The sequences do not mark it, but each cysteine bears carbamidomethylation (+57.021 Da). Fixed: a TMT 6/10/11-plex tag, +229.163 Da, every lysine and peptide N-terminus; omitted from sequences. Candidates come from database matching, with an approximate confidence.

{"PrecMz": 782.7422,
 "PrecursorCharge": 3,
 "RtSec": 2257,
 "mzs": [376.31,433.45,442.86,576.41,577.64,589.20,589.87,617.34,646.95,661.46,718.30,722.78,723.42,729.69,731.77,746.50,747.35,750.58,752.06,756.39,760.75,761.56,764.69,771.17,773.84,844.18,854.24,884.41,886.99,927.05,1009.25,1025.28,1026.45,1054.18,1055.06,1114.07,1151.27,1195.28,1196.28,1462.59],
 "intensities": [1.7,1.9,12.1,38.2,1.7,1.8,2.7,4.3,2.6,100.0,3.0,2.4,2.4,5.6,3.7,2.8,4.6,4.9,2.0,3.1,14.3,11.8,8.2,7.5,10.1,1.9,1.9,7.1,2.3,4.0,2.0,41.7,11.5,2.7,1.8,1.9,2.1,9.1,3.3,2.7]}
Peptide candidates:
1) VGPP[+15.9949]GSNGNP[+15.9949]GPP[+15.9949]GPP[+15.9949]GPSGK 0.50
2) VGPP[+15.9949]GSNGNP[+15.9949]GPP[+15.9949]GP[+15.9949]PGPSGK 0.20
The peaks do not settle the modification site.
Peaks accounted for under the best match:
442.86: y7(2+)
576.41: y10(2+)
617.34: y4
646.95: b12(2+)
661.46: y12(2+)
718.30: y13(2+)
722.78: b14-H2O(2+)
731.77: b14(2+)
771.17: b15-H2O(2+)
854.24: b7
884.41: y7
1009.25: y20(2+)
1025.28: b9
1026.45: b9+i
1151.27: y10
1195.28: b11
1196.28: b11+i
1462.59: b14

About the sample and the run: Material from Homo sapiens was analysed. The sample: run type: fraction series; material: hiPSC-derived pancreatic endocrine cells and adult pancreatic islets (mixed in TMT pool); extract: basic pH reversed-phase peptide fraction. The digesting enzyme was trypsin. The fragmentation method was CID, and the measurements were made on Orbitrap Fusion. Fragment m/z values are accurate only to about 0.5.